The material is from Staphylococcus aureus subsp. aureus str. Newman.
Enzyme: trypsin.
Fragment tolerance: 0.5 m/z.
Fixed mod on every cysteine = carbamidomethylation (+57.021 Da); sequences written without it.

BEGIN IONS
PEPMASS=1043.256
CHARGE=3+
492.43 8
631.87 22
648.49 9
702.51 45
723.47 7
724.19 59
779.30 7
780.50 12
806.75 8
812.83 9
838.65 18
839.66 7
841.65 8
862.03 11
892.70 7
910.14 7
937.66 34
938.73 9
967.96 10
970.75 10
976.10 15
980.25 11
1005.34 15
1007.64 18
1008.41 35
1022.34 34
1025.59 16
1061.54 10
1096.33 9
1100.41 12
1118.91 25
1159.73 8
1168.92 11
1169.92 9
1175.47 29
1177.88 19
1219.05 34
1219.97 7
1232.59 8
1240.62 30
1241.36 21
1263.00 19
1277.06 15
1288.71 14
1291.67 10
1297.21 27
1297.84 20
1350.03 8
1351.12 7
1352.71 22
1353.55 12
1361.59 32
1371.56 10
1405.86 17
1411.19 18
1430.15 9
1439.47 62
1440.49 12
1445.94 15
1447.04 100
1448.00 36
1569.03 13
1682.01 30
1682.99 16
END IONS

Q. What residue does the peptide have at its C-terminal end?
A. The residue is arginine (R).

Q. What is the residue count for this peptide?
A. It contains 28 residues.

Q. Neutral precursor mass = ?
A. 3126.746 Da, from (m/z − 1.00728) × 3.

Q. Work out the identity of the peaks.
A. 492.43 [y4] | 702.51 [y6 +PI] | 838.65 [y7 +K[Label:13C(6)15N(2)]] | 937.66 [y8 +V] | 1263.00 [y11 +PLD] | 1350.03 [y12 +S] | 1447.04 [y13 +P] | 724.19 [y13++] | 780.50 [y14++ +L] | 862.03 [y15++ +Y] | 976.10 [y17++ +ID] | 1025.59 [y18++ +V] | 1118.91 [y20++ +DA] | 1175.47 [y21++ +L] | 1240.62 [y22++ +M] | 1297.21 [y23++ +L] | 1361.59 [y24++ +Q] | 1411.19 [y25++ +V] | 1439.47 [y26++ +G] | 1005.34 [y27+++ +K[Label:13C(6)15N(2)]] | 648.49 [b6] | 892.70 [b8 +ML] | 1007.64 [b9 +D] | 1177.88 [b11 +AV] | 1405.86 [b13 +ID] | 1569.03 [b14 +Y] | 1682.01 [b15 +L] | 841.65 [b15++] | 1096.33 [b20++] | 1159.73 [b11-H2O] | 839.66 [y7 M+1] | 938.73 [y8 M+1] | 1351.12 [y12 M+1] | 1448.00 [y13 M+1] | 1682.99 [b15 M+1]

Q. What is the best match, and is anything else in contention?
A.
* NK[Label:13C(6)15N(2)]GVQLMLDAVIDYLPSPLDVK[Label:13C(6)15N(2)]PIIGHR[Label:13C(6)15N(4)]: 99%

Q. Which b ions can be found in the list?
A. b6, b8, b9, b11, b13, b14, b15 and b20.

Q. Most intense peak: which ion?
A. It is y13 at m/z 1447.04: the last 13 residues (PSPLDVKPIIGHR), charge 1+.

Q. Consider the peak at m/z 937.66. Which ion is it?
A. m/z 937.66 is assigned as y8, that is, the last 8 residues (VKPIIGHR), charge 1+.